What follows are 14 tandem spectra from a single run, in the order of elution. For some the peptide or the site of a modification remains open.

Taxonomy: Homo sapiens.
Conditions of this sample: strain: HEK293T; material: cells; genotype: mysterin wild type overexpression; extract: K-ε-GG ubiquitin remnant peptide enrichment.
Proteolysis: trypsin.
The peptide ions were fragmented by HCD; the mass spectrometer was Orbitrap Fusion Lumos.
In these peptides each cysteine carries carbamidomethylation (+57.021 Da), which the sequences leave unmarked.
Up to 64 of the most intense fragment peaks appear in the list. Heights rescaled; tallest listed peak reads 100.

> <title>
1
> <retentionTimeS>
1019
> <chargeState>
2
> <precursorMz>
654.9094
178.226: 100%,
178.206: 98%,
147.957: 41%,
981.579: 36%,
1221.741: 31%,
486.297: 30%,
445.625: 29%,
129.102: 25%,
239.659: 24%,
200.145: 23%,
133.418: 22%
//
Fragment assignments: 486.297 is y3 +K(gg)PK; 981.579 is y9; 129.102 is y1-H2O
Proposed sequence: AKKPAGAAKK(gg)PK, tentative, 50% or AKKPAGAAK(gg)KPK, speculative, 10%
The fragments leave the site open.

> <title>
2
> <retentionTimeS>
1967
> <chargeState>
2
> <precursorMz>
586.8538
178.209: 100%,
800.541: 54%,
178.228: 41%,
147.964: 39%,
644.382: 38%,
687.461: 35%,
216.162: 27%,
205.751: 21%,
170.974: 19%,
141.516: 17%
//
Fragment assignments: 687.461 is y5; 800.541 is y6 +L
Proposed sequence: GDTVLLK(gg)GKK, speculative, 30% or GDTVLLKGK(gg)K, speculative, 20% or GDTVLLKGKK(gg), speculative, 10%
The fragments leave the site open.

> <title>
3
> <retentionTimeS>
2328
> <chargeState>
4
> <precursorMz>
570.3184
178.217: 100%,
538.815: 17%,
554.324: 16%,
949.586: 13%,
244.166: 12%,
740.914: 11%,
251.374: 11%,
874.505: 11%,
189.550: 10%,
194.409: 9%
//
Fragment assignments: 244.166 is y2 +PK; 554.324 is y6; 949.586 is y10; 740.914 is y14(2+); 874.505 is y17(2+) +PAV
Proposed sequence: NSSNKPAVTTK(gg)SPAVKPAAAPK, tentative, 50%

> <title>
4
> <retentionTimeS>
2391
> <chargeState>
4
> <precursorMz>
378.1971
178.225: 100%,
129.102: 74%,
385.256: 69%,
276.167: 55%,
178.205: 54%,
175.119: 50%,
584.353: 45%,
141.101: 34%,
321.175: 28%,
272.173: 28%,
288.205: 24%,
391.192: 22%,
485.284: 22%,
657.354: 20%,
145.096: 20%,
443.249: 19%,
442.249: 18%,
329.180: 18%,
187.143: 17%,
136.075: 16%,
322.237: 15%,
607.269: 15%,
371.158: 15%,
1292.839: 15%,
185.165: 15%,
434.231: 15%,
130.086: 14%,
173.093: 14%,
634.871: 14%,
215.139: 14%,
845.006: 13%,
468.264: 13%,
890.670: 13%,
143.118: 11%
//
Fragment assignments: 175.119 is y1 +R; 276.167 is y2 +T; 391.192 is y3 +D; 607.269 is y5 +SE; 443.249 is b7-H2O(2+)
Proposed sequence: KTNFK(gg)GLSEDTR, fair, 80% or K(gg)TNFKGLSEDTR, speculative, 10%
The fragments leave the site open.

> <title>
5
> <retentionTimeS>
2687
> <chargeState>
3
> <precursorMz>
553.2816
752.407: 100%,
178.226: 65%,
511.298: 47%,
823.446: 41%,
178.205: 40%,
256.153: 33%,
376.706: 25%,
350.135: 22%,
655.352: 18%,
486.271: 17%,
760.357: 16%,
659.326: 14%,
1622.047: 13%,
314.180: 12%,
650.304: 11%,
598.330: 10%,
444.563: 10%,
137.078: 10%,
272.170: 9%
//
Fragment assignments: 272.170 is y2 +PR; 511.298 is y5 +PAA; 256.153 is y5(2+); 598.330 is y6 +S; 655.352 is y7 +G; 752.407 is y8 +P; 376.706 is y8(2+); 823.446 is y9 +A; 350.135 is b3 +ADY; 314.180 is internal AK(gg)
Proposed sequence: ADYATAK(gg)APGSPAAPR, good, 90%
Elemental formula: C71H112N22O24; Precursor mass error: +0.6 ppm

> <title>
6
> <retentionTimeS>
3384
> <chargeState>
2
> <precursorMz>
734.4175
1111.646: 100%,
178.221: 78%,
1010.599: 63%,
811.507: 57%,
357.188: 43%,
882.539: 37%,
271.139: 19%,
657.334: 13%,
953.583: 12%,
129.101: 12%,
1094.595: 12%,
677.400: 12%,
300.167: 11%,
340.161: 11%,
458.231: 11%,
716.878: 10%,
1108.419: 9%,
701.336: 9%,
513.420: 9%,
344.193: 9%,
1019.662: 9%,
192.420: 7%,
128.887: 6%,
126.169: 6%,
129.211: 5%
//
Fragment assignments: 811.507 is y7; 882.539 is y8 +A; 953.583 is y9 +A; 1010.599 is y10 +G; 1111.646 is y11 +T; 677.400 is y12(2+) +K(gg); 357.188 is b2 +NK(gg); 458.231 is b3 +T; 657.334 is b6 +GAA; 340.161 is b2-NH3; 344.193 is internal K(gg)T
Proposed sequence: NK(gg)TGAAPIIDVVR, firm, 99%
Elemental formula: C63H110N20O20; Precursor mass error: -0.1 ppm

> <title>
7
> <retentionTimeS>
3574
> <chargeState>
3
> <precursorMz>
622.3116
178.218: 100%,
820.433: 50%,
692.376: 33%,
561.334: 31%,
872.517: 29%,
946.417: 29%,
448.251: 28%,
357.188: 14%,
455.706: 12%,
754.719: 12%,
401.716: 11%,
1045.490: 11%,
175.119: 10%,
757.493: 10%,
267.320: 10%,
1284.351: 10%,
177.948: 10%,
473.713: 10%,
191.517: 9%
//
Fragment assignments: 175.119 is y1 +R; 448.251 is y4 +SSV; 561.334 is y5 +L; 692.376 is y6 +M; 820.433 is y7 +Q; 357.188 is b2 +NK(gg); 946.417 is b8; 473.713 is b8(2+); 1045.490 is b9 +V; 401.716 is y7-H2O(2+)
Proposed sequence: NK(gg)SSSQEAVQMLSSVR, good, 90%
Elemental formula: C74H129N25O29S; Precursor mass error: +1.1 ppm

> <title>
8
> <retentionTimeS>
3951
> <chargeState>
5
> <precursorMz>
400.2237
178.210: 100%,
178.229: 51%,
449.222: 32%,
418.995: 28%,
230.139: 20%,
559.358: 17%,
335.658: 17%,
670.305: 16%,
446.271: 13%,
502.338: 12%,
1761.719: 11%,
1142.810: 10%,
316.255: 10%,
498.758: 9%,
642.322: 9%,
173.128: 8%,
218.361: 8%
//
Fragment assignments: 446.271 is y3 +GK(gg)K; 559.358 is y4 +L; 670.305 is b5; 335.658 is b5(2+); 449.222 is b7(2+) +IN; 498.758 is b8(2+) +V
Proposed sequence: RDFNHINVELSLLGK(gg)K, good, 85%
Elemental formula: C88H145N27O26; Precursor mass error: -1.6 ppm

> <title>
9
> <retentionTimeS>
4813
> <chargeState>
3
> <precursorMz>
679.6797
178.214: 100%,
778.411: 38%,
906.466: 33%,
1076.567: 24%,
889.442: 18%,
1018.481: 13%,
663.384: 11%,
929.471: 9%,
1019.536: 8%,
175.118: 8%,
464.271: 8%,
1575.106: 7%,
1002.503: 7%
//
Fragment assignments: 175.118 is y1 +R; 663.384 is y5; 778.411 is y6 +D; 906.466 is y7 +Q; 1019.536 is y8 +L; 1076.567 is y9 +G; 1018.481 is b10; 889.442 is y7-NH3
Proposed sequence: ESGK(gg)ASSSLGLQDFDLLR, good, 90%
Elemental formula: C86H141N25O32; Precursor mass error: -0.1 ppm

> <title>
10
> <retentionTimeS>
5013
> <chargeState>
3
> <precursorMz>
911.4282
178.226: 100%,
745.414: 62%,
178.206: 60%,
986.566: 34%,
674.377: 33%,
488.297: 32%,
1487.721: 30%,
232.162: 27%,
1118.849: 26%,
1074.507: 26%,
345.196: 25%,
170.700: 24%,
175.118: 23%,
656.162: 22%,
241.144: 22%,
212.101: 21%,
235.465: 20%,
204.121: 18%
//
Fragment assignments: 175.118 is y1 +R; 488.297 is y3 +AK(gg); 674.377 is y4 +W; 745.414 is y5 +A; 986.566 is y7 +QL; 212.101 is b3-H2O
Proposed sequence: ASASGFADFTSFGNEEQQLAWAK(gg)R, tentative, 60%

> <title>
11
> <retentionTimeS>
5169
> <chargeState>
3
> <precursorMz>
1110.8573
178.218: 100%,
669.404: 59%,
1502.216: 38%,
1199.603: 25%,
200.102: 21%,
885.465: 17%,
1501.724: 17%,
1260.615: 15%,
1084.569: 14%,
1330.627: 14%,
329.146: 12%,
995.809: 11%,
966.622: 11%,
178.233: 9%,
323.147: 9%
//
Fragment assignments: 669.404 is y6; 885.465 is y8 +TD; 1084.569 is y10 +QA; 1199.603 is y11 +D; 1330.627 is y12 +M; 1501.724 is y26(2+); 200.102 is b2 +AQ; 329.146 is b3 +E; 1502.216 is y26(2+) M+1
Proposed sequence: AQEPESGLSEETQVK(gg)CLMDQATDPNILGR, good, 90%
Elemental formula: C136H224N40O53S2; Precursor mass error: -0.1 ppm

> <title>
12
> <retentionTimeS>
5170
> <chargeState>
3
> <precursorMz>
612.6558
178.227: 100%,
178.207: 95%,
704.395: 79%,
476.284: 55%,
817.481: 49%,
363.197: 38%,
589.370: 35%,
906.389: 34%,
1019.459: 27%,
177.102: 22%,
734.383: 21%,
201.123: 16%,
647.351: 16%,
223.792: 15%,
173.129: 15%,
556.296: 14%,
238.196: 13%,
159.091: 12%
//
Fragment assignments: 363.197 is y3 +TSR; 476.284 is y4 +I; 589.370 is y5 +I; 704.395 is y6 +D; 817.481 is y7 +L; 906.389 is b8; 177.102 is a2
Proposed sequence: GFGSDK(gg)EAILDIITSR, good, 90%
Elemental formula: C79H130N22O28; Precursor mass error: +1.7 ppm

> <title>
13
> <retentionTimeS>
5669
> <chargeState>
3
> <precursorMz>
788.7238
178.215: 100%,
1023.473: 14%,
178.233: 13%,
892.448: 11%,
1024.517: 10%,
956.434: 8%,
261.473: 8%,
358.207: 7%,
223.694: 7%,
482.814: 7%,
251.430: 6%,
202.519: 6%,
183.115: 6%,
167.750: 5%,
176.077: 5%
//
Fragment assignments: 358.207 is y3 +NPK; 892.448 is y7; 1023.473 is y8 +M
Proposed sequence: NK(gg)GIIWGEDTLMEYLENPK, tentative, 60%

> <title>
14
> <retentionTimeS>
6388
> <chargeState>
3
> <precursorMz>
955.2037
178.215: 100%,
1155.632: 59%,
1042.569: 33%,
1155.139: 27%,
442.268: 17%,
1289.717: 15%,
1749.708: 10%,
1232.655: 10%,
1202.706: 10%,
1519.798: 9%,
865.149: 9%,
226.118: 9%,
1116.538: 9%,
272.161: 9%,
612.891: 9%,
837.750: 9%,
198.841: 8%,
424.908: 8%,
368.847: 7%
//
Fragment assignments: 1202.706 is y9; 1289.717 is y10 +S; 1042.569 is y17(2+); 1155.139 is y19(2+) +PQ; 272.161 is b3 +SAI; 442.268 is b5 +LG; 1155.632 is y19(2+) M+1
Proposed sequence: SAILGLPQPLLELNDSPVFK(gg)TVLER, good, 90%
Elemental formula: C130H215N33O39; Precursor mass error: +1.3 ppm